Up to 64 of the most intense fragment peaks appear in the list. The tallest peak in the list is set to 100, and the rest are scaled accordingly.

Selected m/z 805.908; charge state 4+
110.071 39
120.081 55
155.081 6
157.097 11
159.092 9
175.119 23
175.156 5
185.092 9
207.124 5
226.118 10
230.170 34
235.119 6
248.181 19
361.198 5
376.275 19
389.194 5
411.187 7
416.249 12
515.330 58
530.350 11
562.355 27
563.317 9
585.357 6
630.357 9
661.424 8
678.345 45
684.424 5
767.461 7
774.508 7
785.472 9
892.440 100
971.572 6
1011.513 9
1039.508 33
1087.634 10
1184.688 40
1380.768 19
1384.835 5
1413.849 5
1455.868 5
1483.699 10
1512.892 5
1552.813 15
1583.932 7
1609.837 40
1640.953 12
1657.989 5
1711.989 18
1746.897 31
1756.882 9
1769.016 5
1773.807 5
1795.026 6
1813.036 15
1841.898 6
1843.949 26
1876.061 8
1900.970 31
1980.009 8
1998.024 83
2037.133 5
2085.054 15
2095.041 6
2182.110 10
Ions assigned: 110.071 = immonium H, 120.081 = immonium F, 155.081 = internal PG, 157.097 = internal PS-CO, 159.092 = immonium W, 175.119 = y1, 185.092 = internal PS, 207.124 = internal PH-CO, 230.170 = cleaved tag, 235.119 = internal PH, 389.194 = internal PGPH, 416.249 = b1, 515.330 = y4, 563.317 = b2, 630.357 = y5, 678.345 = b3, 892.440 = b5, 1011.513 = a6, 1039.508 = b6, 1380.768 = y9, 1552.813 = y11, 1609.837 = y12, 1746.897 = y13, 1843.949 = y14, 1900.970 = y15, 1980.009 = y16-H2O, 1998.024 = y16, 2085.054 = y17, 2182.110 = y18
Likeliest peptide: (tmt)-WFDVDFPSPGPHGGDK(tmt)ETYN(deam)NIIR (0.98)
Molecular formula: C142[13C]8H216N34[15N]2O43
Matched intensity: 69%
Bond coverage: 16 of 23
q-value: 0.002
Protein: Mucin-5AC (MUC5AC, P98088)
Species: Homo sapiens
Observed mass: 3219.603 Da

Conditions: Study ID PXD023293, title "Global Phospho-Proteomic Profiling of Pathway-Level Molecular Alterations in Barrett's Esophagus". Organism(s): Homo sapiens. Recorded for this sample: material: esophageal biopsy; multiplexed: Barrett's esophagus, paired adjacent normal and non-Barrett's control biopsies. The peptides result from digestion with trypsin. Measured on Q Exactive HF-X. The peak lists were processed by MaxQuant, which moves fragments of known charge to their 1+ m/z.